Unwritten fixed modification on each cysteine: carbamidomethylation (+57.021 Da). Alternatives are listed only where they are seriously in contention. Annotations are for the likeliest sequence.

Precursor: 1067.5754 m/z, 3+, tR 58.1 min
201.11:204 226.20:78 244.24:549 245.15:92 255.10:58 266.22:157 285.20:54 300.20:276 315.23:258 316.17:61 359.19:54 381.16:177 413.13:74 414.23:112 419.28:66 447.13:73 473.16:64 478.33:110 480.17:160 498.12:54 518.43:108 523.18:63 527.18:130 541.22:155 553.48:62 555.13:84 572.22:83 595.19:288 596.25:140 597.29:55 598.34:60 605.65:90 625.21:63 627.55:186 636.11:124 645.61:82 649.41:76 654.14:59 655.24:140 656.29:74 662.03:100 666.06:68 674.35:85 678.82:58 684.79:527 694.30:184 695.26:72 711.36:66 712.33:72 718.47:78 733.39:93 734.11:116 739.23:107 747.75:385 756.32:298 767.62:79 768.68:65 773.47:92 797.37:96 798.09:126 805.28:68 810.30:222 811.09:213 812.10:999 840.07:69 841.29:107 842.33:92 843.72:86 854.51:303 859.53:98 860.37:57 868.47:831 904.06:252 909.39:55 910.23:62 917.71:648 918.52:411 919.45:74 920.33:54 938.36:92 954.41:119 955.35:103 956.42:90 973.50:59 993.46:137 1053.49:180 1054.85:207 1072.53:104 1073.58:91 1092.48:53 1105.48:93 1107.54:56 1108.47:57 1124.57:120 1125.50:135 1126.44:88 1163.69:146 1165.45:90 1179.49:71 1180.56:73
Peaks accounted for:
mz,ion
244.24,y2
315.23,y3
414.23,y4
527.18,y5
674.35,y6
773.47,y7
636.11,y12 2+
684.79,y13 2+
734.11,y14 2+
854.51,y16 2+
201.11,b2
300.20,b3
447.13,b4
518.43,b5
655.24,b6
712.33,b7
859.53,b8
973.50,b9
1072.53,b10
605.65,b11 2+
678.82,b12 2+
747.75,b13 2+
917.71,b16 2+
1107.54,b20 2+
810.30,b22 3+
226.20,y2-H2O
694.30,b7-H2O
656.29,b6 M+1
695.26,b7-H2O M+1
860.37,b8 M+1
Peptide candidates:
1. SLVFAHGFNVHFHQIVPPADVDVFLVAPK - 99%
PTMs: none
Calculated monoisotopic mass: 3199.6971 Da
Matched intensity: 37%
Cleavages seen: 22 of 28
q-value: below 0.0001
From protein: Ketol-acid reductoisomerase (NADP(+)) (ilvC, P37253)
Species: Bacillus subtilis
Residues the ladder does not order: S1-L2, Q14-I15, P18-D20, V21-D22, P28-K29

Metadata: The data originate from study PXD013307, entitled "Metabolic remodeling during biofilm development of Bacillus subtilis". Sample from Bacillus subtilis subsp. subtilis NCIB 3610 = ATCC 6051 = DSM 10. Recorded for this sample: strain: NCIB 3610; material: pellicle biofilm cells; time: 28 h. Protease: trypsin. Fragmentation type: HCD. MS2 resolution: low (0.5 m/z tolerance).